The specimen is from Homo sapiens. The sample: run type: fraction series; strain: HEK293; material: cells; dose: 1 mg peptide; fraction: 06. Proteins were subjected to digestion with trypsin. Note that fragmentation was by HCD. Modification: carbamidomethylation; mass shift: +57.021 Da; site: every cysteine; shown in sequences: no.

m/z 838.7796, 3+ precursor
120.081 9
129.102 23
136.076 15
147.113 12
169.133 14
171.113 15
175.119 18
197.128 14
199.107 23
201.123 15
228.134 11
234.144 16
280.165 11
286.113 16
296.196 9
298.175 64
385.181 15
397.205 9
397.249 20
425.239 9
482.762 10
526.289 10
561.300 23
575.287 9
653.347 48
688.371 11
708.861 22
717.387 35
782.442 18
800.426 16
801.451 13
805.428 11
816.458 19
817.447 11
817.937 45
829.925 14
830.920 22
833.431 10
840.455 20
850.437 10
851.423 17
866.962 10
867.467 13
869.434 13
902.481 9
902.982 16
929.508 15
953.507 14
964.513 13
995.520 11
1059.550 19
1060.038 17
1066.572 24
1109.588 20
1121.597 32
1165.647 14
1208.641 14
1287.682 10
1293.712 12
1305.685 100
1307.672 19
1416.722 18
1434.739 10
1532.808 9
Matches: {"TPVVQN[Deamidated]AASIVQPSPAHVGQQGLSK": 0.70, "TPVVQ[Deamidated]NAASIVQPSPAHVGQQGLSK": 0.20, "TPVVQNAASIVQ[Deamidated]PSPAHVGQQGLSK": 0.05}
Too few site-determining ions to place the modification firmly.
Species: Homo sapiens
Fragment ions (first sequence): {"y1-H2O": 129.102, "y1": 147.113, "internal PV-CO": 169.133, "a2": 171.113, "internal PV": 197.128, "b2": 199.107, "internal SI": 201.123, "internal VQ": 228.134, "y2": 234.144, "b3-H2O": 280.165, "internal PVV": 296.196, "b3": 298.175, "b4": 397.249, "y11^2": 561.300, "y13^2": 653.347, "y14-NH3^2": 708.861, "y7": 717.387, "y8": 816.458, "b9-H2O": 851.423, "y17^2": 866.962, "y17^2 M+1": 867.467, "b9": 869.434, "y18^2": 902.481, "y18^2 M+1": 902.982, "y9": 953.507, "b10-H2O": 964.513, "y20^2": 995.520, "y21^2": 1059.550, "y11": 1121.597, "y12": 1208.641, "y13-H2O": 1287.682, "y13": 1305.685, "y14-NH3": 1416.722, "y15": 1532.808}